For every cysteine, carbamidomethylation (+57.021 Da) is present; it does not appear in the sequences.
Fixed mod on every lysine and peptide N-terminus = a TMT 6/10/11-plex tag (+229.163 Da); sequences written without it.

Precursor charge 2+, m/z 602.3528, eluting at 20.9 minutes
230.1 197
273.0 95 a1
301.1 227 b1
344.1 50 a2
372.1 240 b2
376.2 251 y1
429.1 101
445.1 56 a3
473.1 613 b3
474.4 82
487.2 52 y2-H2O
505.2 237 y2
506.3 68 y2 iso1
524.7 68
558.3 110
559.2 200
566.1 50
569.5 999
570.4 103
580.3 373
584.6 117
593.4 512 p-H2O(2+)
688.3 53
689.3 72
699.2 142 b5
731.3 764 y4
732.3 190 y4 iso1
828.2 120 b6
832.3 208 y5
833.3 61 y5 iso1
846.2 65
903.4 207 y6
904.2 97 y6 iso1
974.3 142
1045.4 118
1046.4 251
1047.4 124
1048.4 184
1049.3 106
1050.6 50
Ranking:
#1 AATPEEK	99%
Modifications: only the fixed ones
Molecular formula: C47[13C]8H92N10[15N]2O17
Monoisotopic mass: 1202.6912 Da
Bonds covered: 5 of 6
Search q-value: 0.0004
Source protein: Protein unc-13 homolog A (Unc13a, Q4KUS2)
Residues: 414-420
Protein's organism: Mus musculus
Residues whose order the peaks leave open: P4-E5

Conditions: The study's record names Homo sapiens and Mus musculus. Conditions of this sample: material: hippocampus; tmt channels: Ubqln2 knockout and wild type littermates mixed; method: TMT10-plex SPS-MS3, Orbitrap Fusion; fraction: 9. Digestion enzyme: trypsin. For these spectra the fragmentation method was CID. Fragment masses are of low resolution, good to about 0.5 m/z.